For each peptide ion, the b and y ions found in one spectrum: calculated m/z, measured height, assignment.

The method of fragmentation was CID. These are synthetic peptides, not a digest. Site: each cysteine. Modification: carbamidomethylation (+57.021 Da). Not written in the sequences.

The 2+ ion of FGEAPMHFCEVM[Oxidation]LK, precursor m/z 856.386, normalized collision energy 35
- 260.197|3 = y2
- 334.140|6 = b3
- 385.668|2 = b7^2
- 405.177|13 = b4
- 407.232|9 = y3
- 459.202|1 = b8^2
- 502.230|6 = b5
- 506.301|12 = y4
- 539.218|2 = b9^2
- 540.254|20 = y8^2
- 603.739|2 = b10^2
- 605.774|7 = y9^2
- 633.270|7 = b6
- 635.343|6 = y5
- 653.273|6 = b11^2
- 654.301|89 = y10^2
- 689.819|100 = y11^2
- 726.791|20 = b12^2
- 754.341|11 = y12^2
- 770.329|26 = b7
- 782.852|18 = y13^2
- 783.333|18 = b13^2
- 795.374|23 = y6
- 917.397|17 = b8
- 942.442|40 = y7
- 1077.428|7 = b9
- 1079.501|33 = y8
- 1206.471|23 = b10
- 1210.542|16 = y9
- 1305.539|26 = b11
- 1307.594|67 = y10
- 1378.632|3 = y11
- 1452.574|12 = b12
- 1507.674|1 = y12
- 1564.696|2 = y13
- 1565.659|8 = b13

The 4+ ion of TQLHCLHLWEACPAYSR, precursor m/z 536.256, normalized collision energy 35
- 175.119|1 = y1
- 213.111|2 = y3^2
- 230.114|1 = b2
- 262.151|3 = y2
- 297.156|78 = y5^2
- 297.482|78 = b7^3
- 335.176|1 = b8^3
- 343.198|1 = b3
- 377.171|7 = y6^2
- 377.189|7 = b6^2
- 412.690|1 = y7^2
- 425.214|36 = y3
- 440.217|2 = b10^3
- 445.719|1 = b7^2
- 463.884|14 = y11^3
- 463.896|14 = b11^3
- 477.211|7 = y8^2
- 480.257|1 = b4
- 496.251|12 = y4
- 501.578|1 = y12^3
- 502.261|4 = b8^2
- 549.590|11 = b13^3
- 570.251|1 = y9^2
- 593.304|87 = y5
- 595.300|8 = b9^2
- 600.608|1 = y14^3
- 626.793|1 = y10^2
- 627.624|2 = b15^3
- 638.303|1 = y15^3
- 640.287|1 = b5
- 656.635|1 = b16^3
- 659.822|6 = b10^2
- 695.322|64 = y11^2
- 695.340|64 = b11^2
- 751.864|1 = y12^2
- 753.335|1 = y6
- 753.371|1 = b6
- 775.356|100 = b12^2
- 824.372|1 = y7
- 831.879|1 = y13^2
- 859.401|8 = b14^2
- 890.430|1 = b7
- 953.415|1 = y8
- 956.951|1 = y15^2
- 984.448|1 = b16^2
- 1003.514|1 = b8
- 1189.594|1 = b9
- 1389.637|1 = y11
- 1389.673|1 = b11

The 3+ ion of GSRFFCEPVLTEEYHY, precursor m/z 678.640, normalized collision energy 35
- 224.619|1 = b4^2
- 298.153|1 = b5^2
- 301.162|3 = b3
- 306.127|1 = y4^2
- 319.140|3 = y2
- 370.648|1 = y5^2
- 378.168|5 = b6^2
- 421.172|10 = y6^2
- 442.690|16 = b7^2
- 448.230|2 = b4
- 477.714|11 = y7^2
- 482.203|12 = y3
- 491.216|20 = b8^2
- 527.248|13 = y8^2
- 540.750|33 = b9^2
- 575.774|62 = y9^2
- 595.299|5 = b5
- 597.292|100 = b10^2
- 611.246|17 = y4
- 640.296|7 = y10^2
- 647.816|42 = b11^2
- 712.337|11 = b12^2
- 720.311|2 = y11^2
- 740.289|28 = y5
- 755.329|7 = b6
- 776.859|18 = b13^2
- 793.845|3 = y12^2
- 841.336|66 = y6
- 858.390|5 = b14^2
- 867.379|3 = y13^2
- 884.372|38 = b7
- 926.920|7 = b15^2
- 945.430|2 = y14^2
- 954.420|44 = y7
- 981.425|1 = b8
- 988.946|1 = y15^2
- 1053.489|4 = y8
- 1080.493|15 = b9
- 1150.542|10 = y9
- 1193.577|4 = b10
- 1279.584|1 = y10
- 1294.625|1 = b11

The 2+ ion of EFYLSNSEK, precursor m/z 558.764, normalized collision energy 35
- 239.119|1 = y4^2
- 276.155|2 = y2
- 277.118|7 = b2
- 339.177|1 = y6^2
- 363.187|9 = y3
- 420.709|25 = y7^2
- 440.182|5 = b3
- 477.230|25 = y4
- 494.243|1 = y8^2
- 553.266|1 = b4
- 564.262|100 = y5
- 640.298|1 = b5
- 677.346|41 = y6
- 754.341|1 = b6
- 840.410|22 = y7
- 841.373|8 = b7
- 970.415|1 = b8
- 987.478|1 = y8

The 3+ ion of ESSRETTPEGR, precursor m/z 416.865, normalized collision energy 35
- 175.119|3 = y1
- 181.095|1 = y3^2
- 217.082|2 = b2
- 229.622|68 = y4^2
- 230.611|2 = b4^2
- 232.140|5 = y2
- 280.145|13 = y5^2
- 295.132|3 = b5^2
- 304.114|5 = b3
- 330.669|5 = y6^2
- 361.183|6 = y3
- 395.190|100 = y7^2
- 396.180|15 = b7^2
- 458.236|98 = y4
- 460.215|4 = b4
- 473.241|1 = y8^2
- 509.228|5 = b9^2
- 516.757|6 = y9^2
- 537.739|3 = b10^2
- 559.283|13 = y5
- 560.273|11 = y10^2
- 589.258|1 = b5
- 690.305|1 = b6
- 791.353|2 = b7

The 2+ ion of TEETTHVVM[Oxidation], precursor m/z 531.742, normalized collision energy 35
- 166.053|35 = y1
- 231.098|43 = b2
- 265.122|19 = y2
- 301.652|1 = y5^2
- 350.151|1 = b6^2
- 352.176|1 = y6^2
- 360.140|12 = b3
- 364.190|5 = y3
- 399.685|1 = b7^2
- 416.697|3 = y7^2
- 449.219|6 = b8^2
- 461.188|5 = b4
- 481.218|5 = y8^2
- 501.249|10 = y4
- 562.235|1 = b5
- 602.297|11 = y5
- 699.294|7 = b6
- 703.344|29 = y6
- 798.363|29 = b7
- 832.387|94 = y7
- 897.431|100 = b8
- 961.430|1 = y8

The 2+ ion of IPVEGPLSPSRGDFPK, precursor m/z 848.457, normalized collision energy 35
- 244.166|5 = y2
- 310.213|2 = b3
- 391.234|25 = y3
- 439.255|11 = b4
- 452.238|1 = y8^2
- 495.754|1 = y9^2
- 496.277|6 = b5
- 506.261|1 = y4
- 552.296|1 = y10^2
- 563.282|4 = y5
- 567.319|1 = b11^2
- 593.329|5 = b6
- 600.822|6 = y11^2
- 629.333|42 = y12^2
- 653.344|7 = b13^2
- 693.854|28 = y13^2
- 706.413|5 = b7
- 719.383|4 = y6
- 726.878|9 = b14^2
- 743.388|10 = y14^2
- 775.404|17 = b15^2
- 791.915|100 = y15^2
- 793.445|7 = b8
- 806.416|3 = y7
- 890.498|1 = b9
- 903.468|52 = y8
- 977.530|1 = b10
- 990.500|28 = y9
- 1103.584|4 = y10
- 1133.631|6 = b11
- 1190.653|2 = b12
- 1200.637|30 = y11
- 1257.659|48 = y12
- 1305.680|60 = b13
- 1386.701|16 = y13
- 1452.748|38 = b14
- 1485.770|8 = y14
- 1549.801|1 = b15
- 1582.822|1 = y15

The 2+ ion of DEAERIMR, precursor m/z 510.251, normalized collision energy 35
- 175.119|10 = y1
- 245.077|5 = b2
- 288.176|15 = y4^2
- 301.132|1 = b5^2
- 306.159|3 = y2
- 316.114|1 = b3
- 352.697|1 = y5^2
- 388.216|35 = y6^2
- 419.243|6 = y3
- 423.195|1 = b7^2
- 445.157|3 = b4
- 452.737|100 = y7^2
- 575.345|3 = y4
- 601.258|7 = b5
- 704.387|1 = y5
- 714.342|3 = b6
- 775.424|1 = y6
- 845.382|9 = b7
- 904.467|1 = y7